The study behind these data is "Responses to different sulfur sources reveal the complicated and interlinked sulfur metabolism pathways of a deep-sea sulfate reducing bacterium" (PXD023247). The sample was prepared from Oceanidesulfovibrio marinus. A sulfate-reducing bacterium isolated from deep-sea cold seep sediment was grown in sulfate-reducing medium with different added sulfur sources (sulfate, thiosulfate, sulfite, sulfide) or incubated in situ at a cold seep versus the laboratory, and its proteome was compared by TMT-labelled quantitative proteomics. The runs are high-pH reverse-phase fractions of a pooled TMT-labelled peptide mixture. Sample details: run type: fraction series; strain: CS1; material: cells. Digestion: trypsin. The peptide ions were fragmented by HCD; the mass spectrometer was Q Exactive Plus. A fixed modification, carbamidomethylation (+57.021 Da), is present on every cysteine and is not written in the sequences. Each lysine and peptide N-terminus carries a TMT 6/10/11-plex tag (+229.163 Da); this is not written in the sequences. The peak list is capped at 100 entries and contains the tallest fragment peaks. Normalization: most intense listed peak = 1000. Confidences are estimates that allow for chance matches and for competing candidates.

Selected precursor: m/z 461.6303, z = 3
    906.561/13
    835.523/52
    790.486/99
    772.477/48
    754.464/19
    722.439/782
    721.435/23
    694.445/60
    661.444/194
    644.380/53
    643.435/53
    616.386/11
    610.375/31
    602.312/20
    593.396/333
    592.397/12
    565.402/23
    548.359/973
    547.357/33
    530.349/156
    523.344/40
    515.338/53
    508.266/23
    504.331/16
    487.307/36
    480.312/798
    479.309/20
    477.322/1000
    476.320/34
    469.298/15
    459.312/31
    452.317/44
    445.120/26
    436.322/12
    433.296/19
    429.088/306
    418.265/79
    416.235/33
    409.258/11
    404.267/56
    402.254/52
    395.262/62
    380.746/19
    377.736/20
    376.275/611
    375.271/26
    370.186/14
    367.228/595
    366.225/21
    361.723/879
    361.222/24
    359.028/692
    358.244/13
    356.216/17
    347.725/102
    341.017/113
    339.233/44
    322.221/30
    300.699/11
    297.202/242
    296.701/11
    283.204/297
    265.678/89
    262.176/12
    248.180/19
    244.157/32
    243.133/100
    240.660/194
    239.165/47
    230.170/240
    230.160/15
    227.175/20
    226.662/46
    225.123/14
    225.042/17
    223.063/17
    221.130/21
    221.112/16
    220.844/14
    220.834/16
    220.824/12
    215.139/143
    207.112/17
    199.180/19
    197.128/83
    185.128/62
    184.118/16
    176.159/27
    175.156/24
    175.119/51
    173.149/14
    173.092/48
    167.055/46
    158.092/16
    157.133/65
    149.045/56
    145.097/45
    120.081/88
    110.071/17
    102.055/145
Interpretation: HLLEIATK - 99%
Mods: only the fixed ones
Chemical formula: C58[13C]8H113N13[15N]2O16
Monoisotopic mass: 1381.8699 Da
Precursor error: -0.6 ppm
Explained intensity: 74%
Observed mass: 1381.869 Da
Order taken from the database: none
Ions assigned:
| m/z | ion |
|---|---|
| 477.322 | y2 |
| 548.359 | y3 |
| 361.723 | b4++ |
| 480.312 | b2 |
| 722.439 | b4 |
| 376.275 | y1 |
| 367.228 | b1 |
| 593.396 | b3 |
| 297.202 | b3++ |
| 230.170 | intact tag |
| 240.660 | b2++ |
| 661.444 | y4 |
| 530.349 | y3-H2O |
| 102.055 | Imm-E |
| 215.139 | internal LE-CO |
| 243.133 | internal LE |
| 790.486 | y5 |
| 265.678 | y3-H2O++ |
| 418.265 | b5++ |
| 157.133 | internal IA-CO |
| 185.128 | internal IA |
| 694.445 | a4 |
| 643.435 | y4-H2O |
| 835.523 | b5 |
| 772.477 | y5-H2O |
| 173.092 | internal AT |
| 239.165 | y2++ |
| 145.097 | internal AT-CO |
| 452.317 | a2 |
| 339.233 | a1 |
| 459.312 | y2-H2O |
| 322.221 | y4-H2O++ |
| 565.402 | a3 |
| 227.175 | internal LL |
| 199.180 | internal LL-CO |
| 110.071 | Imm-H |
| 356.216 | internal LLE |
| 184.118 | b1++ |
| 230.160 | y2-H2O++ |
| 469.298 | internal LLEI |
| 225.123 | internal LE-H2O |
| 906.561 | b6 |
| 409.258 | b5-H2O++ |